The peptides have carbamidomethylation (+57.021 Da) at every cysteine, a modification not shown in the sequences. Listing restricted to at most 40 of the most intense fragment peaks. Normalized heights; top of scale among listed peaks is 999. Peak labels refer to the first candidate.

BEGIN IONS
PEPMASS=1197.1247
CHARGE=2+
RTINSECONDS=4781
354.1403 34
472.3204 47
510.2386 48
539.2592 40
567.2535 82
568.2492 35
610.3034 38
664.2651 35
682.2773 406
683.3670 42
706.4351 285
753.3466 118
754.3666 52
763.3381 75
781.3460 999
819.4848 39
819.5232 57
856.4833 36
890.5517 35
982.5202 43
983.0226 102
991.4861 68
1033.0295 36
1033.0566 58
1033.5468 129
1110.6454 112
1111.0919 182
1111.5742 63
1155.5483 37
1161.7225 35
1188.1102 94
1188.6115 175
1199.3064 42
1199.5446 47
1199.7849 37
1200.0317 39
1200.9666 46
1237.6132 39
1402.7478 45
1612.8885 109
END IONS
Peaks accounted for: 472.3204 [y4], 706.4351 [y6 +PH], 819.5232 [y7 +L], 890.5517 [y8 +A], 1110.6454 [y10 +GY], 1402.7478 [y12 +YE], 1612.8885 [y14 +PI], 856.4833 [y15²⁺ +V], 982.5202 [y17²⁺ +HD], 1033.0566 [y18²⁺ +T], 1111.0919 [y20²⁺ +GV], 567.2535 [b6], 682.2773 [b7 +D], 781.3460 [b8 +V], 991.4861 [b10 +PI], 664.2651 [b7-H2O], 763.3381 [b8-H2O], 539.2592 [a6], 1188.1102 [precursor-H2O²⁺], 1188.6115 [precursor-NH3²⁺], 354.1403 [int THD]
Rank 1: GDGVTHDVPIYEGYALPHAILR
P(correct): 0.99
Modified residues: none
Molecular formula: C109H165N29O32
Matched intensity: 75%
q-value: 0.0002
Measured neutral mass: 2392.235 Da
Peptide ends: one end was not made by the enzyme
Order taken from the database: G1-D2, G3-V4, P9-I10, Y11-E12, G13-Y14, P17-H18, A19-R22

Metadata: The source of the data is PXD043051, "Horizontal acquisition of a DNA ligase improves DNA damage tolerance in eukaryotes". Organism(s): Adineta vaga. Proteolytic enzyme: trypsin. Source instrument: timsTOF Pro.